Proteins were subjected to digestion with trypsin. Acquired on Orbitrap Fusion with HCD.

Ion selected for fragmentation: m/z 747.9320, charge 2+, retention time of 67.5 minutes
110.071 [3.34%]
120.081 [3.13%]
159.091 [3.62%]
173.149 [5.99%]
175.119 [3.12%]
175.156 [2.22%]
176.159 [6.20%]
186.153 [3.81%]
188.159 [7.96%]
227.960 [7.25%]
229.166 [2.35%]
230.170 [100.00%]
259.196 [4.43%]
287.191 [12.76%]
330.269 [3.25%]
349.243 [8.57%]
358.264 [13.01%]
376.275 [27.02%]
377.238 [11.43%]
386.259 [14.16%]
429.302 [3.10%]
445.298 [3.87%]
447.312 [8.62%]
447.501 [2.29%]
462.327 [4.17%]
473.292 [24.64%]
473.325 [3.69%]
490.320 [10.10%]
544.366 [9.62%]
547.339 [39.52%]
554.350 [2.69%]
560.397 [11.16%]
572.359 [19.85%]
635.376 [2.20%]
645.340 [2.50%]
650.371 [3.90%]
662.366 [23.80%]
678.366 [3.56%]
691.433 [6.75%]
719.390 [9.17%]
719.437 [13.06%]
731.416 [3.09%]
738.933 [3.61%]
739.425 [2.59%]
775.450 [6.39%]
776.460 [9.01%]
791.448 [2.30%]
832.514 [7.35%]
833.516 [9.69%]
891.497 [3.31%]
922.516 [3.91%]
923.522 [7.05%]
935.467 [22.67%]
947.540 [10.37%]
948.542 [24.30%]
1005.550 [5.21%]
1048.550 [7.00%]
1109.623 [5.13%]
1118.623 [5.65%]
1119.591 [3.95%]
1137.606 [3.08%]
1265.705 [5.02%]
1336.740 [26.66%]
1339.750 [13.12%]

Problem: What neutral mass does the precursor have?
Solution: 1493.849 Da. Working: subtract the proton mass 1.00728 from the m/z, then multiply by 2.

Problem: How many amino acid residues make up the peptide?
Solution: It contains 9 residues.

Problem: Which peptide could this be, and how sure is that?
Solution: [TMT6plex]-FLNDTDIAK[TMT6plex]
P(correct): 99%

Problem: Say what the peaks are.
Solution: immonium F at 120.081, tag ion at 230.170, a1 at 349.243, y1-H2O at 358.264, y1 at 376.275, b1 at 377.238, y2-H2O at 429.302, y2 at 447.312, a2 at 462.327, b2 at 490.320, y3 at 560.397, b4 at 719.390, prec-H2O^2+ at 738.933, prec-NH3^2+ at 739.425, y6 at 891.497, b6 at 935.467, b7 at 1048.550, y8 at 1118.623, b8 at 1119.591

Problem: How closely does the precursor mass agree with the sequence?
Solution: By calculation the m/z is 747.9320, which means an error of -0.1 ppm.

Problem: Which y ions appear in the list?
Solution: y1, y2, y3, y6 and y8.

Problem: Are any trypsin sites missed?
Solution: None present.